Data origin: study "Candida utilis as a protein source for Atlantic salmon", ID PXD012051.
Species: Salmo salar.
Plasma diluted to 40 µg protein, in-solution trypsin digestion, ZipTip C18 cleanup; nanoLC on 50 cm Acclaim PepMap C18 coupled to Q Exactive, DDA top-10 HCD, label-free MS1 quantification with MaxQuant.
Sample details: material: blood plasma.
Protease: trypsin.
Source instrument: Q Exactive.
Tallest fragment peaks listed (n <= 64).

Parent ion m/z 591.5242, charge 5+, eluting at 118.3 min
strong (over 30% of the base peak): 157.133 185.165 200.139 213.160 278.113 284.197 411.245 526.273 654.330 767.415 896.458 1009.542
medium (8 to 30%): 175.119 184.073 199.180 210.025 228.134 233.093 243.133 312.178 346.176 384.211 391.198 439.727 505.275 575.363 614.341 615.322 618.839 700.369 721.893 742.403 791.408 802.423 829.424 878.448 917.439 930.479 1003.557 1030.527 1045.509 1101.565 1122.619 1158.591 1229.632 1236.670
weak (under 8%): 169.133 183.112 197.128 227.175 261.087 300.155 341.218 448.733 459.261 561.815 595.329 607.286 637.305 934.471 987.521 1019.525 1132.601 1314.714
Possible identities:
1. VIALDTSFRPVNQLYNIIELQDVHR [very high, 99%]
Modified residues: none | Formula: C133H213N37O39 | Monoisotopic mass: 2952.5821 Da | Mass error: +0.8 ppm | Matched intensity: 72% | Protein match: Alpha-2-macroglobulin (LOC106580921, A0A1S3NRT6) | Position in protein: 146-170 | Stretches of unproven order: V1-I2, L4-R9, P10-L14
Fragment annotation:
169.133: PV-CO internal
175.119: y(1)
185.165: a(2)
197.128: PV internal
199.180: II-CO internal
200.139: NI-CO internal
213.160: b(2)
227.175: II internal
228.134: NI internal
243.133: IE internal
278.113: YN internal
284.197: b(3)
300.155: ALD internal
312.178: y(2)
341.218: NII internal
384.211: y(6)++
391.198: LYN internal
411.245: y(3)
439.727: y(7)-H2O++
448.733: y(7)++
505.275: y(8)++
526.273: y(4)
561.815: y(9)++
618.839: y(10)++
637.305: y(5)-NH3
654.330: y(5)
700.369: y(11)++
767.415: y(6)
878.448: y(7)-H2O
896.458: y(7)
1003.557: b(9)
1009.542: y(8)
1122.619: y(9)
1236.670: y(10)